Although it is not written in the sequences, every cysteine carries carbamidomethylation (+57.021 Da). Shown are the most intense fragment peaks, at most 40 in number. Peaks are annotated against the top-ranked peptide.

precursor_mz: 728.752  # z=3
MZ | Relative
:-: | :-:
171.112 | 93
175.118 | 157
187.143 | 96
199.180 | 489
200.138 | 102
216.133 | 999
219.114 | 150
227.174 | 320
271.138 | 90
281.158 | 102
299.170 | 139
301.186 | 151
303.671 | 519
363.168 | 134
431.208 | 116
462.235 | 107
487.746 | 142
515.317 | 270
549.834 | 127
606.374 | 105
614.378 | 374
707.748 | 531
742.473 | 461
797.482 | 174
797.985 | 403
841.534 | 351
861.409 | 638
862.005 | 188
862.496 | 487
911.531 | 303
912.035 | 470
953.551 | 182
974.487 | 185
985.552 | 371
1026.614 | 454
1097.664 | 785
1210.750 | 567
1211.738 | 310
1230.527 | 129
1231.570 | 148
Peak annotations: 301.186 (y3), 515.317 (y5), 614.378 (y6), 742.473 (y7), 841.534 (y8), 1026.614 (y10), 1097.664 (y11), 1210.750 (y12), 797.482 (y16^2+), 862.005 (y17^2+), 911.531 (y18^2+), 216.133 (b2), 363.168 (b3), 462.235 (b4), 861.409 (b8), 431.208 (b8^2+), 974.487 (b9), 487.746 (b9^2+), 299.170 (b3-CH4SO), 171.112 (internal AV), 199.180 (internal IL-CO), 227.174 (internal IL), 271.138 (internal GVN), 912.035 (y18^2+ 13C)
Peptide call: SKM(ox)VEGVNILANAVKVTLGPK
Assignment confidence: 99%
Alternatives: none in contention
Modifications: oxidation on M3 | Calculated mass: 2183.2348 Da | Explained intensity: 67% | Cleavages seen: 13 of 20 | Residues the ladder does not order: S1-K2, G6-N8, N12-A13, T17-L18, G19-K21

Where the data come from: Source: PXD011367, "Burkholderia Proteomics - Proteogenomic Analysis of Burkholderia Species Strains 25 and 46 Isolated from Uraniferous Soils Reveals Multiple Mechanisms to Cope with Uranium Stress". In terms of species, the sample is from Burkholderia sp. H5.7(2011). Sample conditions: strain: SRS-46; genome: SAMN08567954; material: cells; treatment: uranyl nitrate; dose: 1000 µM uranium; time: 1 day; medium: 4 M medium with 0.04% yeast extract. The digest was prepared with trypsin. The measurements were made on Q Exactive.